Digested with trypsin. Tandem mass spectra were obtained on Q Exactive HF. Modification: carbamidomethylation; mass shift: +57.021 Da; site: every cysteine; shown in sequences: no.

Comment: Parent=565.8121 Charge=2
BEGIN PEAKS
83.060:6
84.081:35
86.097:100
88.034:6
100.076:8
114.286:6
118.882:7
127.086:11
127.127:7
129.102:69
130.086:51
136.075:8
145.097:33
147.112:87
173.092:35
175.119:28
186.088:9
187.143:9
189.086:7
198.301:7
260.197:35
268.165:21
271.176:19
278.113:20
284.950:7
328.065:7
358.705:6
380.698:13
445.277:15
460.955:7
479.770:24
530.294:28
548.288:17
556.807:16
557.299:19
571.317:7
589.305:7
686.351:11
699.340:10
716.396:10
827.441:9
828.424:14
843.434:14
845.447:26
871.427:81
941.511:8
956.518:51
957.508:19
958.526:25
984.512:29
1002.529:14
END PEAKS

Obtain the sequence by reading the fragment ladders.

For precursor m/z 565.8121 and charge 2+: neutral mass 1129.610 Da.

y ladder, starting at 19.018 for water plus a proton, read from the C-terminus:
y1 147.112: +128.094 = K
y2 260.197: +113.085 = L/I
y4 445.277: +185.080 = a gap that fits A + N, or G + Q (order open)
y6 716.396: +271.119 = a gap that fits D + R (order open)
y7 845.447: +129.051 = E
y8 958.526: +113.079 = L/I
Subtracting the last y ion from MH+: 172.09 = a gap that fits A + T (order open)

b series | from N-terminus | start H+ (1.007):
b2 173.092: +172.085 = a gap that fits A + T (order open)
b(n) 571.317: +398.225 = a gap that this step does not resolve
b(n) 686.351: +115.034 = D
b(n) 871.427: +185.076 = a gap that fits A + N, or G + Q (order open)
b(n) 984.512: +113.085 = L/I
Between the last b ion and the whole peptide (MH+ - H2O): 128.09 = K

Joining the ladders at b 571.317 and y 716.396: 156.09 = R

Combined: [gap 172.085]LERD[gap 185.076]LK. These steps give only the mass of each gap. Mass does not tell L from I, so L stands for either.

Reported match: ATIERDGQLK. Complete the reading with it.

The gap of 172.085 is AT, calculated 172.085.
The gap of 185.076 is GQ, calculated 185.080.
Peptide mass: 1129.609 Da (calculated).

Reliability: firm, 99%
Fragment ions: 84.081 = Imm-K-NH3; 86.097 = Imm-L/I; 129.102 = y1-H2O; 130.086 = y1-NH3; 145.097 = a2; 147.112 = y1; 173.092 = b2; 186.088 = internal GQ; 260.197 = y2; 268.165 = b3-H2O; 358.705 = y6++; 445.277 = y4; 479.770 = y8++; 530.294 = y9++; 556.807 = parent-H2O++; 557.299 = parent-NH3++; 571.317 = b5; 686.351 = b6; 716.396 = y6; 827.441 = y7-H2O; 828.424 = y7-NH3; 843.434 = a8; 845.447 = y7; 871.427 = b8; 941.511 = y8-NH3; 956.518 = a9; 958.526 = y8; 984.512 = b9